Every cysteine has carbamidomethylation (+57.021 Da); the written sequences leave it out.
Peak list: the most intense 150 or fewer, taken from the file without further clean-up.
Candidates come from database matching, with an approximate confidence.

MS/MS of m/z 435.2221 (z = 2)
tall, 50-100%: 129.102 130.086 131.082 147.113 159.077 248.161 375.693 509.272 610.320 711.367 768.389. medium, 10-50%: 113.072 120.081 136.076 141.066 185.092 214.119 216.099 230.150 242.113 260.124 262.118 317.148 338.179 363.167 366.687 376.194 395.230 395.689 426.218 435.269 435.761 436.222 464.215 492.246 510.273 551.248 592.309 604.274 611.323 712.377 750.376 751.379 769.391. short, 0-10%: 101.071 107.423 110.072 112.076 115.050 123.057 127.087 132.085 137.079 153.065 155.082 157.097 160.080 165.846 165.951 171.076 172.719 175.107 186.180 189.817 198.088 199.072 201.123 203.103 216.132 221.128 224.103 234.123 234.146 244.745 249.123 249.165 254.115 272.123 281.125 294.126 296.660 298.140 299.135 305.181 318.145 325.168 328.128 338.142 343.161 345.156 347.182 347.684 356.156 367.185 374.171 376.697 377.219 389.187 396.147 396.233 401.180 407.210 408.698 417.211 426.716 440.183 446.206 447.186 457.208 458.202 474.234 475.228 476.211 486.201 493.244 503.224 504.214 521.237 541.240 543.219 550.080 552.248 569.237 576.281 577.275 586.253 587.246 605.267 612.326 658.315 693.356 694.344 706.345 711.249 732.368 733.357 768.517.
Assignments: y1 +K 147.113, y2 +T 248.161, y3 +F 395.230, y4 +N 509.272, y5 +T 610.320, y6 +T 711.367, y7 +G 768.389, b2 +TG 159.077, b3 +T 260.124, y1-H2O 129.102, y1-NH3 130.086, y2-H2O 230.150, y3-H2O 377.219, y4-NH3 492.246, y5-H2O 592.309, y5-H2O^2 296.660, y6-H2O 693.356, y6-NH3 694.344, y6-H2O^2 347.182, y7-H2O 750.376, y7-H2O^2 375.693, b2-H2O 141.066, b3-H2O 242.113, b4-H2O 343.161, b5-H2O 457.208, b6-H2O 604.274, a2 131.082, parent-H2O^2 426.218, internal TT-CO 175.107, internal TT-H2O 185.092, internal TN-H2O 198.088, internal TT 203.103, internal TN 216.099, internal FT-CO 221.128, internal NF-CO 234.123, internal FT 249.123, internal NF 262.118, internal TTN-H2O 299.135, internal TTN 317.148, internal TNF-H2O 345.156, internal TNF 363.167, internal TTNF 464.215, immonium F 120.081, a2 isotope 132.085, b2 isotope 160.080, y2 isotope 249.165, y6-H2O^2 isotope 347.684, y7-H2O^2 isotope 376.194, y7-H2O^2 2nd isotope 376.697, y3 isotope 396.233, parent-H2O^2 isotope 426.716, y4 isotope 510.273, y5 isotope 611.323, y5 2nd isotope 612.326, y6 isotope 712.377, y7-H2O isotope 751.379, y7 isotope 769.391
Matches:
* TGTTNFTK (confidence 0.99)
Monoisotopic mass: 868.4290 Da
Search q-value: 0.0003

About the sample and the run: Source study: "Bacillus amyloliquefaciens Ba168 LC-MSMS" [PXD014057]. The sample analysed here came from Bacillus amyloliquefaciens. Experimental condition: strain: Ba168 (CGMCC 6462); material: culture supernatant proteins; medium: inorganic nitrogen medium (glucose, ammonium sulfate); time: 72 h; extract: ammonium sulfate precipitate, tryptic digest. Proteolytic enzyme: trypsin. Instrument for these spectra: Q Exactive.